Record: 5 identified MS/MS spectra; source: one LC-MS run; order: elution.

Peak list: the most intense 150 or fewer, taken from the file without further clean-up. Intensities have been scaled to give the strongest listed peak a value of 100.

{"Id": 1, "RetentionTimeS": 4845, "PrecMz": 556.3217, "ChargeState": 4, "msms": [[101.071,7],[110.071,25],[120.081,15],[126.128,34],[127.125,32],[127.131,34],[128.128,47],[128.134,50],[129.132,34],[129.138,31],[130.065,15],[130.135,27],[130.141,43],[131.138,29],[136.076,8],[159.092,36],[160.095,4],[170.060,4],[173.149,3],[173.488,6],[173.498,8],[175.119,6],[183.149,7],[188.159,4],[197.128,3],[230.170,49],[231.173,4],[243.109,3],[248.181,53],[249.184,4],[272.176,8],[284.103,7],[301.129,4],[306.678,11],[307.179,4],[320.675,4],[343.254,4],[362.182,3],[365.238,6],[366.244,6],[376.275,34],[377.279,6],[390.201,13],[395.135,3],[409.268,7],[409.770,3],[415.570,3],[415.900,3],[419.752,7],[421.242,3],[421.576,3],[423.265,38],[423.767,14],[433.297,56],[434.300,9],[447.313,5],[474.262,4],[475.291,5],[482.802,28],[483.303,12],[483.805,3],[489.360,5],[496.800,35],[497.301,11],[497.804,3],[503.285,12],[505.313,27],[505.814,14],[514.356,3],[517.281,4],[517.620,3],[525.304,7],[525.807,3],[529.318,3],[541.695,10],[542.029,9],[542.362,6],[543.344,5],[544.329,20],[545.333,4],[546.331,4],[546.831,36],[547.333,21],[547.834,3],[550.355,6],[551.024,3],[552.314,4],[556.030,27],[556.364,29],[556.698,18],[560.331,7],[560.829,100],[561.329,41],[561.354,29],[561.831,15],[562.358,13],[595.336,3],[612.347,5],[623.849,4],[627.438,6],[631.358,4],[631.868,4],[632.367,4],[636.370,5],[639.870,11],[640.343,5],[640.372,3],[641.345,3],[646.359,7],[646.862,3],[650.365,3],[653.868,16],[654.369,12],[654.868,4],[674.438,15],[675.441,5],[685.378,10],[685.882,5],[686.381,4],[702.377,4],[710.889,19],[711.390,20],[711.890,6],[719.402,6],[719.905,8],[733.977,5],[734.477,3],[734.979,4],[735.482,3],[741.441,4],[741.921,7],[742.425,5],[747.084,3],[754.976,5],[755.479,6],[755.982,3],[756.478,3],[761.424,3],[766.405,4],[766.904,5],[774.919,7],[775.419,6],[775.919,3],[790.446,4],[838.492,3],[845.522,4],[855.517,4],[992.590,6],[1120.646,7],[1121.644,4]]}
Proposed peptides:
1) (tmt)-K(tmt)GSNFQWNQLQGK(tmt) 0.99
Chemical formula: C92[13C]12H163N24[15N]3O26
Peak assignments:
  560.829 b6(2+)
  433.297 y2
  128.134 tag reporter
  230.170 whole tag
  128.128 tag reporter
  130.141 tag reporter
  561.329 b6(2+) isotope
  423.265 b4(2+)
  159.092 W immonium
  496.800 b5(2+)
  126.128 tag reporter
  129.132 tag reporter
  127.131 tag reporter
  376.275 y1
  127.125 tag reporter
  129.138 tag reporter
  561.354 y3
  131.138 tag reporter
  130.135 tag reporter
  711.390 b8(2+) isotope
  544.329 y3-NH3
  710.889 b8(2+)
  653.868 b7(2+)
  120.081 F immonium
  674.438 y4
  561.831 b6(2+) 2nd isotope
  423.767 b4(2+) isotope
  562.358 y3 isotope
  654.369 b7(2+) isotope
  497.301 b5(2+) isotope
  434.300 y2 isotope
  101.071 Q immonium
  1120.646 b6
  774.919 b9(2+)
  775.419 b9(2+) isotope
  992.590 b5
  711.890 b8(2+) 2nd isotope
  377.279 y1 isotope
  543.344 y3-H2O
  675.441 y4 isotope
  766.904 b9-NH3(2+) isotope
  702.377 b8-NH3(2+)
  766.405 b9-NH3(2+)
  845.522 b4
  545.333 y3-NH3 isotope
  654.868 b7(2+) 2nd isotope
  552.314 b6-NH3(2+)
  301.129 internal WN
  1121.644 b6 isotope
  231.173 whole tag isotope
  160.095 W immonium isotope
  775.919 b9(2+) 2nd isotope
  243.109 internal NQ
  497.804 b5(2+) 2nd isotope

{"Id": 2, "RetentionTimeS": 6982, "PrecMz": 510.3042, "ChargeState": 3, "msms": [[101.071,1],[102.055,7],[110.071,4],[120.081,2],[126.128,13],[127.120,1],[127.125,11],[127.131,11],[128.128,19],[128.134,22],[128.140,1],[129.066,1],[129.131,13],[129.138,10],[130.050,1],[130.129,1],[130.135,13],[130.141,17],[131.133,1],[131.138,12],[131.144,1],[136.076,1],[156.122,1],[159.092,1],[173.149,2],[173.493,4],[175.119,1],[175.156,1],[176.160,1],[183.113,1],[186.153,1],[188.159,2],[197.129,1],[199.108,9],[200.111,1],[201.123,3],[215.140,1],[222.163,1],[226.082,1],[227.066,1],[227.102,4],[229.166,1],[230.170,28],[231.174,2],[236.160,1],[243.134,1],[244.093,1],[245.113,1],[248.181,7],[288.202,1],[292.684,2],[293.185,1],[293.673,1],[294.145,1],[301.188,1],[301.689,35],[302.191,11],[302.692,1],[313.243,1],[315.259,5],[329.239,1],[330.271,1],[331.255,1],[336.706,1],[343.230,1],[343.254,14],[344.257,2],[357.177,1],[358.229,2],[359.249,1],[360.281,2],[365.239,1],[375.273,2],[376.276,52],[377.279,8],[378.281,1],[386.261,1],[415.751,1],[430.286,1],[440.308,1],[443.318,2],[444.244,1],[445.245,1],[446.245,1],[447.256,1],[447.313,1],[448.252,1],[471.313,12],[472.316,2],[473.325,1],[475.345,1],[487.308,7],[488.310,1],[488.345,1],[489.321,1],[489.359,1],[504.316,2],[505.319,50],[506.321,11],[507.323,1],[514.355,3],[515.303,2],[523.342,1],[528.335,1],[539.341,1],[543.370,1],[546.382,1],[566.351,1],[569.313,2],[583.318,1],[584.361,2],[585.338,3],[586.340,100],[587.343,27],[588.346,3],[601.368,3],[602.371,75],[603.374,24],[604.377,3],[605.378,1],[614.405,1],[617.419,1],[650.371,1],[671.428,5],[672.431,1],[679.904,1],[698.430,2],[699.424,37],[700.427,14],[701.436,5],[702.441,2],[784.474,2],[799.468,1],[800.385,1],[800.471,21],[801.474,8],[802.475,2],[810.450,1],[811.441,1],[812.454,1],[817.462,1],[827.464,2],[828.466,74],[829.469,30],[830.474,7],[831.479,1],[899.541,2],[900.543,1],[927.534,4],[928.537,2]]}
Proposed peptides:
1) (tmt)-LQDLEVPEK(tmt) 0.99
Chemical formula: C63[13C]8H119N13[15N]2O21
Peak assignments:
  586.340 b3
  602.371 y3
  828.466 b5
  376.276 y1
  505.319 y2
  699.424 b4
  301.689 y3(2+)
  829.469 b5 isotope
  230.170 whole tag
  587.343 b3 isotope
  603.374 y3 isotope
  128.134 tag reporter
  800.471 a5
  128.128 tag reporter
  130.141 tag reporter
  343.254 b1
  700.427 b4 isotope
  129.131 tag reporter
  126.128 tag reporter
  130.135 tag reporter
  471.313 b2
  131.138 tag reporter
  506.321 y2 isotope
  127.125 tag reporter
  127.131 tag reporter
  302.191 y3(2+) isotope
  129.138 tag reporter
  199.108 internal PE-CO
  377.279 y1 isotope
  801.474 a5 isotope
  830.474 b5 2nd isotope
  487.308 y2-H2O
  102.055 E immonium
  671.428 a4
  701.436 b4 2nd isotope
  315.259 a1
  927.534 b6
  227.102 internal PE
  588.346 b3 2nd isotope
  604.377 y3 2nd isotope
  928.537 b6 isotope
  899.541 a6
  472.316 b2 isotope
  231.174 whole tag isotope
  443.318 a2
  702.441 b4 3rd isotope
  569.313 b3-NH3
  292.684 y3-H2O(2+)
  344.257 b1 isotope
  802.475 a5 2nd isotope
  584.361 y3-H2O
  488.310 y2-H2O isotope
  672.431 a4 isotope
  359.249 y1-NH3
  302.692 y3(2+) 2nd isotope
  507.323 y2 2nd isotope
  900.543 a6 isotope
  831.479 b5 3rd isotope
  200.111 internal PE-CO isotope
  243.134 internal LE
  244.093 internal QD
  128.140 tag reporter
  197.129 internal VP
  130.129 tag reporter
  357.177 internal QDL
  127.120 tag reporter
  811.441 b5-NH3
  131.144 tag reporter
  131.133 tag reporter
  378.281 y1 2nd isotope
  810.450 b5-H2O
  101.071 Q immonium
  215.140 internal LE-CO
  293.185 y3-H2O(2+) isotope
  605.378 y3 3rd isotope

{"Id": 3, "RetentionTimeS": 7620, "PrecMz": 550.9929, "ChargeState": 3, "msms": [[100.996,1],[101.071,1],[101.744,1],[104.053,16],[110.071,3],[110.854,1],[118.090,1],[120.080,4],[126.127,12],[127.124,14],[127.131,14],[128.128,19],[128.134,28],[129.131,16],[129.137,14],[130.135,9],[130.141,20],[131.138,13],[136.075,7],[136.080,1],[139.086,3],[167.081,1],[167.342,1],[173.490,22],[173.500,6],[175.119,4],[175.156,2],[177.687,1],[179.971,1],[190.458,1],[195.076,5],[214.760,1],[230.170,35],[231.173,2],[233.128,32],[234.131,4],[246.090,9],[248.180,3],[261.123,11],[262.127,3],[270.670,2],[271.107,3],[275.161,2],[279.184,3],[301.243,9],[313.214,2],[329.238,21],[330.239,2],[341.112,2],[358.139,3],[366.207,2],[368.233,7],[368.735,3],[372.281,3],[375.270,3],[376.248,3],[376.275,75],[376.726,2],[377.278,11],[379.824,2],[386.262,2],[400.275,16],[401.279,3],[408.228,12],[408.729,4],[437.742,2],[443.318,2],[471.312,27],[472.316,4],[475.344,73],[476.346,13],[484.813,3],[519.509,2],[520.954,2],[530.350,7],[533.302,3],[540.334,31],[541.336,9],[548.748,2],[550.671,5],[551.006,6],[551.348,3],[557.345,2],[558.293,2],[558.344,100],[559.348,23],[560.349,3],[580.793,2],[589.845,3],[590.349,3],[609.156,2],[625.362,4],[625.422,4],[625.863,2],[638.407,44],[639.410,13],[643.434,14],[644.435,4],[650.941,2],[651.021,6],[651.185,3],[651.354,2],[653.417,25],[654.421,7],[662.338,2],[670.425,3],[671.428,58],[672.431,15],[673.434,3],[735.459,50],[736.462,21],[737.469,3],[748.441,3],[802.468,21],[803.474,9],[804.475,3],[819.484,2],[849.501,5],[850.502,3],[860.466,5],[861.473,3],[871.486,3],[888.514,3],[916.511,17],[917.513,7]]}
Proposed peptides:
1) (tmt)-VAASIMNPYVK(tmt) 0.99
Chemical formula: C70[13C]8H129N15[15N]2O19S
Peak assignments:
  558.344 b4
  376.275 y1
  475.344 y2
  671.428 b5
  735.459 y4
  638.407 y3
  230.170 whole tag
  233.128 internal PY-CO
  540.334 b4-H2O
  128.134 tag reporter
  471.312 b3
  653.417 b5-H2O
  559.348 b4 isotope
  802.468 b6
  329.238 b1
  736.462 y4 isotope
  130.141 tag reporter
  128.128 tag reporter
  916.511 b7
  104.053 M immonium
  400.275 b2
  129.131 tag reporter
  672.431 b5 isotope
  129.137 tag reporter
  127.124 tag reporter
  127.131 tag reporter
  643.434 a5
  476.346 y2 isotope
  131.138 tag reporter
  639.410 y3 isotope
  126.127 tag reporter
  377.278 y1 isotope
  261.123 internal PY
  130.135 tag reporter
  301.243 a1
  246.090 internal MN
  541.336 b4-H2O isotope
  803.474 b6 isotope
  654.421 b5-H2O isotope
  368.233 y4(2+)
  917.513 b7 isotope
  530.350 a4
  136.075 Y immonium
  849.501 y5
  234.131 internal PY-CO isotope
  472.316 b3 isotope
  644.435 a5 isotope
  737.469 y4 2nd isotope
  804.475 b6 2nd isotope
  368.735 y4(2+) isotope
  850.502 y5 isotope
  560.349 b4 2nd isotope
  401.279 b2 isotope
  262.127 internal PY isotope
  372.281 a2
  888.514 a7
  673.434 b5 2nd isotope
  443.318 a3
  231.173 whole tag isotope
  330.239 b1 isotope

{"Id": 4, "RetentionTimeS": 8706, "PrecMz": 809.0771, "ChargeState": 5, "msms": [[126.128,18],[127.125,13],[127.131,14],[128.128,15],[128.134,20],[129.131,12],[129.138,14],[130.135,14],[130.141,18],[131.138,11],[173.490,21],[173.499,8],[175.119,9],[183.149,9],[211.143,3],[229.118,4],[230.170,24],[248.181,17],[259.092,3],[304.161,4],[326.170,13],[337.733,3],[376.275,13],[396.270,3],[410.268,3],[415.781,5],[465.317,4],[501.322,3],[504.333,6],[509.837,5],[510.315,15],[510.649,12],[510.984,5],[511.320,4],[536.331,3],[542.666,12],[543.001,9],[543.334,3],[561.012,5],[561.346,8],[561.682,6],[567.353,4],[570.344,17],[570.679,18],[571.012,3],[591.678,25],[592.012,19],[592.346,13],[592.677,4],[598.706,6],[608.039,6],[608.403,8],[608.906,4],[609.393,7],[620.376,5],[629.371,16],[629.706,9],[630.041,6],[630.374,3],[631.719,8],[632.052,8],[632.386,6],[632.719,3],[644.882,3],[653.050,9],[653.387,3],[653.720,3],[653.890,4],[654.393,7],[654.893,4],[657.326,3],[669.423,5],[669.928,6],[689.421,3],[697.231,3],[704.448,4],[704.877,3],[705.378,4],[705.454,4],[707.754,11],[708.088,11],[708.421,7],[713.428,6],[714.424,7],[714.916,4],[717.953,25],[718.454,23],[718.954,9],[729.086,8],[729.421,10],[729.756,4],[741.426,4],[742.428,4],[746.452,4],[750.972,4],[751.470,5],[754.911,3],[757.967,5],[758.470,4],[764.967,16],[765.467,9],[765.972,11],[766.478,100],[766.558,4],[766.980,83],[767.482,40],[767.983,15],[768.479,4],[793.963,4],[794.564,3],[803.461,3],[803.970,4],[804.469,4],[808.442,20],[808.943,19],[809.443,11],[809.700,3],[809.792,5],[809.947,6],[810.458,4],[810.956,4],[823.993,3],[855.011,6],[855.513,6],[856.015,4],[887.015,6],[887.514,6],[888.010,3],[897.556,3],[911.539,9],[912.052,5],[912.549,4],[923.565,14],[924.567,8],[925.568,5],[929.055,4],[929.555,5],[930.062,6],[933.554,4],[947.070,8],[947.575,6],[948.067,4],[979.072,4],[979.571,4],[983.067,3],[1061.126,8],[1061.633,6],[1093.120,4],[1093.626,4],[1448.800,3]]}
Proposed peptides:
1) (tmt)-SK(tmt)PSK(tmt)PSEPM(ox)LALDPIDPPGK(tmt)PIPLNITR 0.99
Chemical formula: C172[13C]16H314N40[15N]4O50S
Peak assignments:
  766.478 y12(2+)
  766.980 y12(2+) isotope
  767.482 y12(2+) 2nd isotope
  591.678 b10(3+)
  717.953 y11(2+)
  230.170 whole tag
  718.454 y11(2+) isotope
  128.134 tag reporter
  592.012 b10(3+) isotope
  126.128 tag reporter
  130.141 tag reporter
  764.967 b8(2+)
  629.371 b11(3+)
  767.983 y12(2+) 3rd isotope
  128.128 tag reporter
  510.315 b8(3+)
  923.565 y8
  129.138 tag reporter
  127.131 tag reporter
  130.135 tag reporter
  127.125 tag reporter
  592.346 b10(3+) 2nd isotope
  326.170 internal LDP
  510.649 b8(3+) isotope
  129.131 tag reporter
  542.666 b9(3+)
  131.138 tag reporter
  765.972 b8(2+) 2nd isotope
  729.421 b14(3+) isotope
  543.001 b9(3+) isotope
  765.467 b8(2+) isotope
  183.149 internal PI-CO
  175.119 y1
  653.050 b12(3+)
  629.706 b11(3+) isotope
  718.954 y11(2+) 2nd isotope
  608.403 b5(2+)
  924.567 y8 isotope
  729.086 b14(3+)
  609.393 internal PPGK(tmt)
  713.428 y6
  669.928 y10(2+) isotope
  630.041 b11(3+) 2nd isotope
  930.062 y15(2+) 2nd isotope
  887.015 b10(2+)
  887.514 b10(2+) isotope
  757.967 y12-NH3(2+)
  929.555 y15(2+) isotope
  669.423 y10(2+)
  925.568 y8 2nd isotope
  510.984 b8(3+) 2nd isotope
  1093.626 b14(2+) isotope
  1093.120 b14(2+)
  929.055 y15(2+)
  608.906 b5(2+) isotope
  511.320 b8(3+) 3rd isotope
  758.470 y12-NH3(2+) isotope
  729.756 b14(3+) 2nd isotope
  229.118 internal LD
  979.072 b12(2+)
  592.677 b10(3+) 3rd isotope
  979.571 b12(2+) isotope
  823.993 y13(2+)
  653.387 b12(3+) isotope
  630.374 b11(3+) 3rd isotope
  337.733 b2(2+)
  211.143 internal PI
  653.720 b12(3+) 2nd isotope
  657.326 internal PM(ox)LALD
  888.010 b10(2+) 2nd isotope
  543.334 b9(3+) 2nd isotope

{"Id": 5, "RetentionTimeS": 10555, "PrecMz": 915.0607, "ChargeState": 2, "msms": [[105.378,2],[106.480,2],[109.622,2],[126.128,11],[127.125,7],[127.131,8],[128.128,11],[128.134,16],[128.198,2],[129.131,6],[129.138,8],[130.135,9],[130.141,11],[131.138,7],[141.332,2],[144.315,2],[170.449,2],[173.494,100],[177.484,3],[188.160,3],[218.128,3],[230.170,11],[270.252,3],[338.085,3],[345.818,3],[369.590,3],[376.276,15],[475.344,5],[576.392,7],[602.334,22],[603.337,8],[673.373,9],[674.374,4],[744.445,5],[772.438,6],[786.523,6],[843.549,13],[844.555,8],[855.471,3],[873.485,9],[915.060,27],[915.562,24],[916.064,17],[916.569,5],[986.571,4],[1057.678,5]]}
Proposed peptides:
1) (tmt)-GLSDAVTIGPITVK(tmt) 0.99
Chemical formula: C77[13C]8H147N17[15N]2O24
Peak assignments:
  915.060 prec(2+)
  915.562 prec(2+) isotope
  602.334 b4
  916.064 prec(2+) 2nd isotope
  128.134 tag reporter
  376.276 y1
  843.549 y6
  230.170 whole tag
  128.128 tag reporter
  126.128 tag reporter
  130.141 tag reporter
  673.373 b5
  130.135 tag reporter
  873.485 b7
  129.138 tag reporter
  127.131 tag reporter
  844.555 y6 isotope
  603.337 b4 isotope
  131.138 tag reporter
  127.125 tag reporter
  576.392 y3
  129.131 tag reporter
  772.438 b6
  786.523 y5
  475.344 y2
  1057.678 y8
  916.569 prec(2+) 3rd isotope
  744.445 a6
  986.571 b8
  674.374 b5 isotope
  855.471 b7-H2O

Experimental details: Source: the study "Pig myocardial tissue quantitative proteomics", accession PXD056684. Sample source (organism): Sus scrofa domesticus. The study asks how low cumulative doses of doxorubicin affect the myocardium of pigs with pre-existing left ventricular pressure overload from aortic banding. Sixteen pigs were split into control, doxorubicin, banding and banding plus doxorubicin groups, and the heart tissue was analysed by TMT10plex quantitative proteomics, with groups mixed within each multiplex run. Recorded for this sample: strain: Large White; material: myocardial tissue. The proteins underwent trypsin digestion. Instrument: Orbitrap Fusion (fragmentation by HCD).